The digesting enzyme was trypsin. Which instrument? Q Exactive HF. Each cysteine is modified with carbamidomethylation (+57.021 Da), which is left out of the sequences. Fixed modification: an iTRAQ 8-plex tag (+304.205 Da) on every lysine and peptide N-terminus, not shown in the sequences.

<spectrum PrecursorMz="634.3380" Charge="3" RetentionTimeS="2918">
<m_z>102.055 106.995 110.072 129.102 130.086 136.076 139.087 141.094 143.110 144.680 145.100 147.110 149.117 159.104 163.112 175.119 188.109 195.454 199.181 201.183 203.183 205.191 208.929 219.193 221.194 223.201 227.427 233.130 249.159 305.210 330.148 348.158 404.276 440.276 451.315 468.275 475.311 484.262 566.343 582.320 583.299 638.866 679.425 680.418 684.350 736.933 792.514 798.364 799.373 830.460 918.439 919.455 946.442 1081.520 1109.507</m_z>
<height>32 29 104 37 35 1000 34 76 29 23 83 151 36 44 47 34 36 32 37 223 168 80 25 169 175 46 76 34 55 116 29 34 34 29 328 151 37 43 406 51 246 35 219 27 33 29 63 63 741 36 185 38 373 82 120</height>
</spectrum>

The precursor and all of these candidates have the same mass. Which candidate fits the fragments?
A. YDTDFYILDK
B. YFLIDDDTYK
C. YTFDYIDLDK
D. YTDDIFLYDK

A fits best.

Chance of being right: 99%
Fragment matches:
* 451.315 = y1
* 566.343 = y2
* 679.425 = y3
* 792.514 = y4
* 468.275 = b1
* 583.299 = b2
* 684.350 = b3
* 799.373 = b4
* 946.442 = b5
* 1109.507 = b6
* 440.276 = a1
* 136.076 = Imm-Y
* 305.210 = cleaved tag